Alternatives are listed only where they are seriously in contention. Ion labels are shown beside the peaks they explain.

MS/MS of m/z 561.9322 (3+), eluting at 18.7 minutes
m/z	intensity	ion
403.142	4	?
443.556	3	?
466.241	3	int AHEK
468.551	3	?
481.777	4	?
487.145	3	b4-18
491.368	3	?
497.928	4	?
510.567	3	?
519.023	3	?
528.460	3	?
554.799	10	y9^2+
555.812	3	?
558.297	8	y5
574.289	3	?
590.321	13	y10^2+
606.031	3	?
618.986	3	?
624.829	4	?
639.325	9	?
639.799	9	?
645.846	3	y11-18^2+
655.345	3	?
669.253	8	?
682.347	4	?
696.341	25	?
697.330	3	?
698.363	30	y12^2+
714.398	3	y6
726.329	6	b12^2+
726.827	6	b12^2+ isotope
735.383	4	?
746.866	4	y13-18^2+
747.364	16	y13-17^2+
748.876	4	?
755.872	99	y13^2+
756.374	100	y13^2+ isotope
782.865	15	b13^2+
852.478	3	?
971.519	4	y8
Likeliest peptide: [+42.0106]-MDSEAHEKRPPMLT
Confidence in the match: 99%
Other contenders: none in contention
Modified residues: acetylation on the N-terminus
Calculated mass: 1682.7756 Da
Precursor error: -0.5 ppm
Backbone bonds with an ion: 9 of 13
Protein match: Mitochondrial nicotinamide adenine dinucleotide transporter SLC25A51 (Slc25a51, Q5HZI9)
Location: 2-15
Protein's organism: Mus musculus
Measured neutral mass: 1682.775 Da
Order not shown by the fragments: S3-E4, E7-K8, P10-M12

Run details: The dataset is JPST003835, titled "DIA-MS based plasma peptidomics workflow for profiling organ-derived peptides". Sample: Mus musculus. The sample: material: hippocampus; extract: endogenous peptide extract. Prep note: protease digestion skipped. Recorded on timsTOF HT.